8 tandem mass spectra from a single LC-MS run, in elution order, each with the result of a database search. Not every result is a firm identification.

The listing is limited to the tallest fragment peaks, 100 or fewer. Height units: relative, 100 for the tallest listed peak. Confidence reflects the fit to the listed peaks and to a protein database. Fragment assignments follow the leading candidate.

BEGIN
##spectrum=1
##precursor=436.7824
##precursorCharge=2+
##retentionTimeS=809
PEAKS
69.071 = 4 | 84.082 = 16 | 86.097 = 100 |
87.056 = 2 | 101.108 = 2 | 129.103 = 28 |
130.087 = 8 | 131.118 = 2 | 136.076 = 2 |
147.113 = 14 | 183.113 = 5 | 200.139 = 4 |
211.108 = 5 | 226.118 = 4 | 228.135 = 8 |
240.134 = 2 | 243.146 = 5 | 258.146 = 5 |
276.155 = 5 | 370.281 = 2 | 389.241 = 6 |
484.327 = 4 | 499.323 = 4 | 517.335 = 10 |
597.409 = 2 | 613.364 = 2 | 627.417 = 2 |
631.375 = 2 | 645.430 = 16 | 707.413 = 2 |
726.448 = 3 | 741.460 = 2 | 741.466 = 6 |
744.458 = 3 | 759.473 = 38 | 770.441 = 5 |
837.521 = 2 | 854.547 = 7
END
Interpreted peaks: 84.082 imm. K-NH3, 86.097 imm. L/I, 87.056 imm. N, 101.108 imm. K, 129.103 y1-H2O, 130.087 y1-NH3, 147.113 y1, 200.139 a2, 211.108 b2-NH3, 228.135 b2, 243.146 int NK, 258.146 y2-H2O, 276.155 y2, 370.281 int KKI, 389.241 y3, 484.327 b4, 499.323 y4-H2O, 517.335 y4, 597.409 b5, 627.417 y5-H2O, 645.430 y5, 726.448 b6, 741.460 y6-H2O, 759.473 y6
Peptide matches: {"INKKIEK": "confident, 99%"}
Calculated monoisotopic mass: 871.5491 Da
Precursor mass error: +1.3 ppm
Bond coverage: 6 of 6
Species: Bos taurus

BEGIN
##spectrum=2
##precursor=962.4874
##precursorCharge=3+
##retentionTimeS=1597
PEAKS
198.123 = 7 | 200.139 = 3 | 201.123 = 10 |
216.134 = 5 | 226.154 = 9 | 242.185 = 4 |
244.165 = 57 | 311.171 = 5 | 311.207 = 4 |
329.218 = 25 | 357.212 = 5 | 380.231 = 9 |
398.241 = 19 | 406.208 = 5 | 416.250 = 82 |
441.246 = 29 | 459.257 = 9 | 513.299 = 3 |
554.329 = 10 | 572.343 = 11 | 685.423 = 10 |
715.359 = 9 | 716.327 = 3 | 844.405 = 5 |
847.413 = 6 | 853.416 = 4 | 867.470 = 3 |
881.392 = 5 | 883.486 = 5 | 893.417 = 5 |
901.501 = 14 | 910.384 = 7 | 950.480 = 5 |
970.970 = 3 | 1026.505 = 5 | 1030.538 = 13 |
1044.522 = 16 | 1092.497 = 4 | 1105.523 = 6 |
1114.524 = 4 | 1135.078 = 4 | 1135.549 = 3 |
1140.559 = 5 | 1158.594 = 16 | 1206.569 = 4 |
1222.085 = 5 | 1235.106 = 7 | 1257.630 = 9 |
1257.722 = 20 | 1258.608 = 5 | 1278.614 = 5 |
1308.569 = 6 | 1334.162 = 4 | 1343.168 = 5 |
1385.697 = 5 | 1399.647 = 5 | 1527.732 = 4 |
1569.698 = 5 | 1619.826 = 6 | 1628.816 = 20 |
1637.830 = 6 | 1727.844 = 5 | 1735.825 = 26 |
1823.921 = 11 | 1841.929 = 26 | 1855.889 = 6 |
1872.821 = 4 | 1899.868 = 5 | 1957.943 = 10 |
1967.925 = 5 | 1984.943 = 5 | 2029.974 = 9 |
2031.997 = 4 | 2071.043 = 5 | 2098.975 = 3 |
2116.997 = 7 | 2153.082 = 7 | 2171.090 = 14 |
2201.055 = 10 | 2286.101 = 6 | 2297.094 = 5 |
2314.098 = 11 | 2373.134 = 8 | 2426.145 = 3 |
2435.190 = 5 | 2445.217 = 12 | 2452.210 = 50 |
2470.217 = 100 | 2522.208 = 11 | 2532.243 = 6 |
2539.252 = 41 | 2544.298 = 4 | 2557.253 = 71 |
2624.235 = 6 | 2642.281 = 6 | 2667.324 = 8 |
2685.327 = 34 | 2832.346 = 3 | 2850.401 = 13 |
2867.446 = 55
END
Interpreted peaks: 198.123 int KS-H2O, 201.123 b2, 216.134 int KS, 226.154 y2-H2O, 242.185 int LK, 244.165 y2, 311.207 b3-H2O, 329.218 b3, 398.241 b4-H2O, 416.250 b4, 441.246 y4-H2O, 459.257 y4, 513.299 b5, 554.329 y5-H2O, 572.343 y5, 685.423 y6, 715.359 b7, 883.486 y8-H2O, 901.501 y8, 1026.505 b10-H2O, 1030.538 y9, 1044.522 b10, 1092.497 b20-NH3(2+), 1158.594 y10, 1257.630 b12, 1334.162 y24-H2O(2+), 1343.168 y24(2+), 1628.816 y14, 1727.844 b16, 1823.921 y16-H2O, 1841.929 y16, 1855.889 b17, 1967.925 b18-NH3, 1984.943 b18, 2153.082 y19-H2O, 2171.090 y19, 2201.055 b20, 2286.101 y20, 2297.094 b21-NH3, 2314.098 b21, 2373.134 y21, 2452.210 y22-H2O, 2470.217 y22, 2539.252 y23-H2O, 2557.253 y23, 2624.235 b24-H2O, 2642.281 b24, 2667.324 y24-H2O, 2685.327 y24
Peptide matches: {"SLKSPSDTLDGRNENLQESEILSQPK": "confident, 99%"}
Calculated monoisotopic mass: 2884.4414 Da
Precursor mass error: -0.4 ppm
Bond coverage: 15 of 25
Species: Homo sapiens

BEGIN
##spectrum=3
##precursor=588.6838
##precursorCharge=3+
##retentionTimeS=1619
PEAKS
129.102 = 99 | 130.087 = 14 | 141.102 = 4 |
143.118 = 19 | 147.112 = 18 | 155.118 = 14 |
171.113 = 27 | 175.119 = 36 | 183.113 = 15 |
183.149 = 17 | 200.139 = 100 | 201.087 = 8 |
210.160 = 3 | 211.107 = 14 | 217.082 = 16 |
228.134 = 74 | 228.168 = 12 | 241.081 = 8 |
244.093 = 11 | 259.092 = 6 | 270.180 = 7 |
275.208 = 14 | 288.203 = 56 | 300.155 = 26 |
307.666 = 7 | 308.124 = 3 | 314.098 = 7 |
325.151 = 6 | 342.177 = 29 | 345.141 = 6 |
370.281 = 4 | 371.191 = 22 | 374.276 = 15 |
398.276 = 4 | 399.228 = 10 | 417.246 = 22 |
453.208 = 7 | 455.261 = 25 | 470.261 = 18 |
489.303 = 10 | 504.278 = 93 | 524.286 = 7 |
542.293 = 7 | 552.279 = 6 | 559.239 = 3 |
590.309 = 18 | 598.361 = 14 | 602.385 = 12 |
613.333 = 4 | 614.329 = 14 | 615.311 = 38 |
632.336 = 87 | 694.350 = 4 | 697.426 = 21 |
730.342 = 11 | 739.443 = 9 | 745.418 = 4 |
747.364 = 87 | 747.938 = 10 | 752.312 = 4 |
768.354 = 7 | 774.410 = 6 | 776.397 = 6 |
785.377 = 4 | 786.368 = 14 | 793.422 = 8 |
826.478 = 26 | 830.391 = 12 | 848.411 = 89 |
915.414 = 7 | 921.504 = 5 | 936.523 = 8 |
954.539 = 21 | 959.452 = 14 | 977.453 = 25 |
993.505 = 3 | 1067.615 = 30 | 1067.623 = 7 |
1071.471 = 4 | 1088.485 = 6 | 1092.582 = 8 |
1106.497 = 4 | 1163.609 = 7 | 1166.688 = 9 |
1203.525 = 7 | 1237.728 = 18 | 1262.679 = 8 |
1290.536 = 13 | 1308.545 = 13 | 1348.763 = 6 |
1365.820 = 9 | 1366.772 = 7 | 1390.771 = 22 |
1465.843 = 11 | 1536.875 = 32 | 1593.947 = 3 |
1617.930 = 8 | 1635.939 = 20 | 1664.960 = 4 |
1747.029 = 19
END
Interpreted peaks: 129.102 y1-H2O, 130.087 y1-NH3, 141.102 b3-H2O(2+), 147.112 y1, 210.160 b2-H2O, 228.168 b2, 275.208 y2, 370.281 a4, 374.276 y3, 398.276 b4, 489.303 y4, 598.361 b6, 602.385 y5, 697.426 b7, 739.443 y6, 745.418 b14(2+), 826.478 y7, 936.523 y8-H2O, 954.539 y8, 1067.623 y9, 1166.688 y10, 1237.728 y11, 1348.763 y12-H2O, 1366.772 y12, 1390.771 b13, 1465.843 y13, 1536.875 y14, 1617.930 b15, 1635.939 y15
Peptide matches: {"KVAVEAVIQSHLDVKK": "confident, 99%"}
Calculated monoisotopic mass: 1763.0305 Da
Precursor mass error: -0.5 ppm
Bond coverage: 15 of 15
Species: Homo sapiens

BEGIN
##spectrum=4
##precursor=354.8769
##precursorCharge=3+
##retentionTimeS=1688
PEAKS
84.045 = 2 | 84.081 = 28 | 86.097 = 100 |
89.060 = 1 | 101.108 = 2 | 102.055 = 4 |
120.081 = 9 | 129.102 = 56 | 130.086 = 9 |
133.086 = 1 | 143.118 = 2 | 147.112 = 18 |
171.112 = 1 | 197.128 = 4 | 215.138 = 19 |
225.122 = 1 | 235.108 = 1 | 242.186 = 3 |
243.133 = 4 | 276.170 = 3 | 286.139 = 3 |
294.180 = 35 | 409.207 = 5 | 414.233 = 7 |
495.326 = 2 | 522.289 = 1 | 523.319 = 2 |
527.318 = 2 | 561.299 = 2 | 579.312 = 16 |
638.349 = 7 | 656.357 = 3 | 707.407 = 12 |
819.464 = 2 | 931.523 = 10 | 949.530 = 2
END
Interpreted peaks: 84.045 imm. E-H2O, 84.081 imm. K-NH3, 86.097 imm. L/I, 101.108 imm. K, 102.055 imm. E, 120.081 imm. F, 129.102 y1-H2O, 130.086 y1-NH3, 143.118 int GI-CO, 147.112 y1, 171.112 int GI, 215.138 a2, 225.122 b2-H2O, 242.186 int LK, 243.133 b2, 276.170 y2-H2O, 286.139 int GID, 294.180 y2, 409.207 y3, 414.233 int KGID, 522.289 y4, 523.319 b5-H2O, 561.299 y5-H2O, 579.312 y5, 707.407 y6, 931.523 y8-H2O, 949.530 y8
Peptide matches: {"IELKGIDFK": "confident, 99%"}
Calculated monoisotopic mass: 1061.6121 Da
Precursor mass error: -3.0 ppm
Bond coverage: 8 of 8
Species: Aequorea victoria

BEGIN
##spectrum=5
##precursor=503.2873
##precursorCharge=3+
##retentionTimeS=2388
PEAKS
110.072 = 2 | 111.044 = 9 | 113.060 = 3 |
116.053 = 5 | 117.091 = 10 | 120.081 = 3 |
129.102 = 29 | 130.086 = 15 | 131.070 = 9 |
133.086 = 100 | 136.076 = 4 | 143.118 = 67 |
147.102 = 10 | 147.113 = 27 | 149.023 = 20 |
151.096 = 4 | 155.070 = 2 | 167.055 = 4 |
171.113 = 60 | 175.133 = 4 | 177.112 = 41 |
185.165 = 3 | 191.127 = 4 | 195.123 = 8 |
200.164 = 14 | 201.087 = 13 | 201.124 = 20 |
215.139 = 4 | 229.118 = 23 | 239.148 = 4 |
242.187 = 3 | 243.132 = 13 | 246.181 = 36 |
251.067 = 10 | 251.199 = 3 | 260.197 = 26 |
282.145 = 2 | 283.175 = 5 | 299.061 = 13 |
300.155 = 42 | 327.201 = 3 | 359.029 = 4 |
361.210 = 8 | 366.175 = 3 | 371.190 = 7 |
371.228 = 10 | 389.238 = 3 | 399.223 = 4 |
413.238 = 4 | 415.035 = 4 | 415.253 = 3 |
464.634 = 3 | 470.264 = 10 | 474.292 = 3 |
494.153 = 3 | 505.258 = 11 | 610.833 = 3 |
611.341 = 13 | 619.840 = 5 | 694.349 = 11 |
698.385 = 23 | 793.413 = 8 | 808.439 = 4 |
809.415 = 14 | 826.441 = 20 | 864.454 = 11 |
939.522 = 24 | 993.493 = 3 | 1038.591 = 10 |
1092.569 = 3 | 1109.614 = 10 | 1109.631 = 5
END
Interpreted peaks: 110.072 imm. H, 129.102 y1-H2O, 130.086 y1-NH3, 143.118 a2, 147.113 y1, 171.113 b2, 242.187 a3, 246.181 y2, 282.145 int AVE-H2O, 300.155 int AVE, 361.210 y3, 366.175 int HLD, 371.190 int AVEA, 371.228 a4, 399.223 b4, 413.238 int EAVI, 470.264 b5, 474.292 y4, 610.833 y11-H2O(2+), 619.840 y11(2+), 698.385 y6, 809.415 y7-NH3, 826.441 y7, 939.522 y8, 1038.591 y9, 1109.631 y10
Peptide matches: {"VAVEAVIQSHLDVK": "confident, 99%"}
Calculated monoisotopic mass: 1506.8406 Da
Precursor mass error: -0.3 ppm
Bond coverage: 11 of 13
Species: Homo sapiens

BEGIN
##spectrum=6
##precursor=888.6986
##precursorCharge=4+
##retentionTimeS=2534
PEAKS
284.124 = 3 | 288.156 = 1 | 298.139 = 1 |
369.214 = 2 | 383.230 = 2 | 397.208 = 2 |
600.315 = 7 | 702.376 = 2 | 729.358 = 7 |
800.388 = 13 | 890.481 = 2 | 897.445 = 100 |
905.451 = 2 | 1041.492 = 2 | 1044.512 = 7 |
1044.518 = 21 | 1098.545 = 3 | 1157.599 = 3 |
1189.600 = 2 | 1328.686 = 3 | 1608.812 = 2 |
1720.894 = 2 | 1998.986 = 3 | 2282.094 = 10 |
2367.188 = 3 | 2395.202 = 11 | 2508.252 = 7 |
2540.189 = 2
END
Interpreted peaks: 284.124 int PEG, 288.156 b3, 298.139 int PAE, 369.214 int PLSA, 383.230 b4-H2O, 397.208 int PEGL, 600.315 y4, 702.376 b7, 729.358 y5, 800.388 y6, 897.445 y7, 1044.518 y8, 1157.599 b12, 1998.986 b19, 2282.094 b22, 2367.188 a23, 2395.202 b23, 2508.252 b24
Peptide matches: {"SLSLEATSPLSAEKHSC[+57.0215]TVPEGLLFPAEYYVR": "probable, 90%"}
Calculated monoisotopic mass: 3550.7654 Da
Precursor mass error: -0.0 ppm
Bond coverage: 11 of 31
Species: Homo sapiens

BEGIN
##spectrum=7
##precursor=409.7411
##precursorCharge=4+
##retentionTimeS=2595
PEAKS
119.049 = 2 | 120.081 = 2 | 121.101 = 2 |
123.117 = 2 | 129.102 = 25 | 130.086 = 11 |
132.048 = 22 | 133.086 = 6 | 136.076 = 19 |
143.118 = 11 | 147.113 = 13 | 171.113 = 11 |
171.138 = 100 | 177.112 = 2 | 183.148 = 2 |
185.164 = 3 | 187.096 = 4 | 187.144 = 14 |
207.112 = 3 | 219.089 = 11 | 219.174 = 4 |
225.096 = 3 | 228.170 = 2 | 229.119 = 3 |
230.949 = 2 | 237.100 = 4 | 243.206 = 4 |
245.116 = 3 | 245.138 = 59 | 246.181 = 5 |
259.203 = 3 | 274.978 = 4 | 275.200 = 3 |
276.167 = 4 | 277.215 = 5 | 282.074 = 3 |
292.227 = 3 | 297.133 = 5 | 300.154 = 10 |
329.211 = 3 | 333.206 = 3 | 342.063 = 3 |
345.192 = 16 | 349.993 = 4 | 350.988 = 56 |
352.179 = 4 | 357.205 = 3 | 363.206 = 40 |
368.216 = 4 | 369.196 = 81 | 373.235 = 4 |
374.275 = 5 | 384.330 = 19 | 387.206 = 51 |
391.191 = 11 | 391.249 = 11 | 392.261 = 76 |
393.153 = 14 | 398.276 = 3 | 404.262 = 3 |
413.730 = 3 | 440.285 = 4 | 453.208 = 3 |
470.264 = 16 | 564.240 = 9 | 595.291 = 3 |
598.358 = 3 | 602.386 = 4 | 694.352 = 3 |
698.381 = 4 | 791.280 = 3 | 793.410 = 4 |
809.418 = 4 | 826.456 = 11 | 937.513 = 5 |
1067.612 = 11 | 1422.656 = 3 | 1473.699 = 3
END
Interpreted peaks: 129.102 y1-H2O, 130.086 y1-NH3, 147.113 y1, 228.170 b2, 246.181 y2, 398.276 b4, 413.730 y7(2+), 470.264 y8(2+), 598.358 b6, 698.381 y6, 809.418 y7-NH3, 826.456 y7
Peptide matches: {"KVAVEAVIQSHLDVK": "possible, 45%", "VAVEAVIQSHLDVKK": "possible, 45%"}
Different peptides fit this precursor.

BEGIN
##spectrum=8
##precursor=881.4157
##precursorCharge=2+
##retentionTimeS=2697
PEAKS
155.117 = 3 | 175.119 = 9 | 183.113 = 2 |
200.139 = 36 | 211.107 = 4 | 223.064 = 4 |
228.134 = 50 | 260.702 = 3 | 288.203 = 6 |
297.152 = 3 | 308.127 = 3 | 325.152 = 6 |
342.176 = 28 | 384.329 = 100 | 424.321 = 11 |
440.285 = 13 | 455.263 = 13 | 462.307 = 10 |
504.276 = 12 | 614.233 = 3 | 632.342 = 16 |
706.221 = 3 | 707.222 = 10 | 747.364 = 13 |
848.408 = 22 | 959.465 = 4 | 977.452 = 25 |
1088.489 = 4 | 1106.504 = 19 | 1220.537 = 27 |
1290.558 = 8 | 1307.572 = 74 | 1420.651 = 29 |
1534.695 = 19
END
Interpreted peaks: 175.119 y1, 200.139 a2, 211.107 b2-NH3, 228.134 b2, 288.203 y2, 325.152 b3-NH3, 342.176 b3, 455.263 b4, 504.276 y4, 632.342 y5, 747.364 y6, 848.408 y7, 977.452 y8, 1088.489 y9-H2O, 1106.504 y9, 1220.537 y10, 1307.572 y11, 1420.651 y12, 1534.695 y13
Peptide matches: {"NLNLSNEETDQSEIR": "confident, 99%"}
Calculated monoisotopic mass: 1760.8177 Da
Precursor mass error: -0.5 ppm
Bond coverage: 12 of 14
Species: Homo sapiens

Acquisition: In terms of species, the sample is from Homo sapiens. The protein sample was treated with trypsin for digestion. These are HCD spectra acquired on Q Exactive.